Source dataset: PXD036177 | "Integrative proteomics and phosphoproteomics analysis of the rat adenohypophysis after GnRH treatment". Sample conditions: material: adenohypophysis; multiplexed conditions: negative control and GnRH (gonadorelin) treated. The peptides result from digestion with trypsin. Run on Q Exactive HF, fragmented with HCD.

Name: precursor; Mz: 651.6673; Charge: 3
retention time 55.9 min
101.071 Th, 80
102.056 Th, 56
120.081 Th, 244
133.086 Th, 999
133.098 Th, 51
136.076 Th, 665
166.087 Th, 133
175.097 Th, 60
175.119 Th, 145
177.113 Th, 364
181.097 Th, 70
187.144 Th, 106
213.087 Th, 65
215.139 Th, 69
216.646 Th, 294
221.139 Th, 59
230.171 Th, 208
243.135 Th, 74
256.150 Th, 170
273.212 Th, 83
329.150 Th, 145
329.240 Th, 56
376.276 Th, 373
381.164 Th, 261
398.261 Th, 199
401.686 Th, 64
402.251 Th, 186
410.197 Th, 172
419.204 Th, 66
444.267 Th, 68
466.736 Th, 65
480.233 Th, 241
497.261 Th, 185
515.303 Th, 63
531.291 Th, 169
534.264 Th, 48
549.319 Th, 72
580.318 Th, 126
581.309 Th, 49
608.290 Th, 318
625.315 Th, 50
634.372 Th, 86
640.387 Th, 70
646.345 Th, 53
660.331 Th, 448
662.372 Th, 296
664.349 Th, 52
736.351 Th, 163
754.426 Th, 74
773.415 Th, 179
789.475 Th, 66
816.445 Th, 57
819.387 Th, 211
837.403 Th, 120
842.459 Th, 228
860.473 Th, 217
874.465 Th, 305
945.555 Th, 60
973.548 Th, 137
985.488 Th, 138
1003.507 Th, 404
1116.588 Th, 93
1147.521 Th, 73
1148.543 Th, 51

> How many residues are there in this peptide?
Number of residues: 14.

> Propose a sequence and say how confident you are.
- [+229.1629]-C[+47.9847]VQQTIETIEENIR [0.90]

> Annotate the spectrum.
{"101.071": "immonium Q", "102.056": "immonium E", "175.119": "y1+", "230.171": "cleaved tag", "381.164": "b1+", "402.251": "y3+", "480.233": "b2+", "531.291": "y4+", "608.290": "b3+", "660.331": "y5+", "664.349": "y11-H2O++", "736.351": "b4+", "773.415": "y6+", "819.387": "b5-H2O+", "837.403": "b5+", "874.465": "y7+", "985.488": "y8-H2O+", "1003.507": "y8+", "1116.588": "y9+"}

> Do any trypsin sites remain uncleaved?
None.

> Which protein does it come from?
Endoplasmic reticulum aminopeptidase 1 (Erap1, Q9JJ22), residues 896 to 909.

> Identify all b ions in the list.
b1, b2, b3, b4 and b5.

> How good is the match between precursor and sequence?
The calculated m/z comes out at 651.6647, for an error of +3.9 ppm.